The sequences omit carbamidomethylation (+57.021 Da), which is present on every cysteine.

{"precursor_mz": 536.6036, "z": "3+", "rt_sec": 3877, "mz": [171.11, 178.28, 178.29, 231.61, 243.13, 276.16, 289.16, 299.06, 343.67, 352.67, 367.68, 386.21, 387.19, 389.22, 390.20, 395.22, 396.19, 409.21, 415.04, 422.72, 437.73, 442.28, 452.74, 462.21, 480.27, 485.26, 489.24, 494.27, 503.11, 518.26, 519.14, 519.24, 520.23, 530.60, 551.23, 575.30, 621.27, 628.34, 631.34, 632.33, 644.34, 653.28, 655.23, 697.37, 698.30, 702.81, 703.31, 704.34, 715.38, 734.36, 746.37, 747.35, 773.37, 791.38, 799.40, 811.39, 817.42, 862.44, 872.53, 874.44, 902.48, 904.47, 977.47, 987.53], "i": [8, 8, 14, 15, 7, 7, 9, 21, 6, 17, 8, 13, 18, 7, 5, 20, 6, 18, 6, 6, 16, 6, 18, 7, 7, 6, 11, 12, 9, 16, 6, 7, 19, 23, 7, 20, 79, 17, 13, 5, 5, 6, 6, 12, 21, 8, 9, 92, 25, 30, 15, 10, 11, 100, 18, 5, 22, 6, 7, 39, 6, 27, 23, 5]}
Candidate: DRW(+3.99)LELGLTDEEK [85%]
PTMs: oxidation to kynurenine on W3; Theoretical neutral mass: 1606.7839 Da; From protein: DNA-directed RNA polymerase subunit beta (rpoB, P0A8V4); Position in protein: 995-1007; Measured neutral mass: 1606.789 Da; Residues whose order the peaks leave open: D1-W3, D10-E11, E12-K13
Explained peaks:
y7	791.38
b5	704.34
y5	621.27
b7	874.44
y6	734.36
y8	904.47
precursor-H2O 3+	530.60
b6	817.42
b4	575.30
y4	520.23
y8 2+	452.74
y3-H2O	387.19
b6 2+	409.21
b5 2+	352.67
b7 2+	437.73
b3 2+	231.61
b8 2+	494.27
y7-H2O	773.37
y6 2+	367.68
internal LG	171.11
internal LE	243.13
y2	276.16
b3	462.21
b5-H2O 2+	343.67
y7 2+	396.19
b8-H2O 2+	485.26
b8	987.53

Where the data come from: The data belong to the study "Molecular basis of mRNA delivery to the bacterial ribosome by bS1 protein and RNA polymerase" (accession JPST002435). Source organism: Escherichia coli. Recorded for this sample: fraction: peptide SEC fraction 11. The protease used was trypsin. MS/MS on Orbitrap Fusion Lumos, fragmentation by HCD.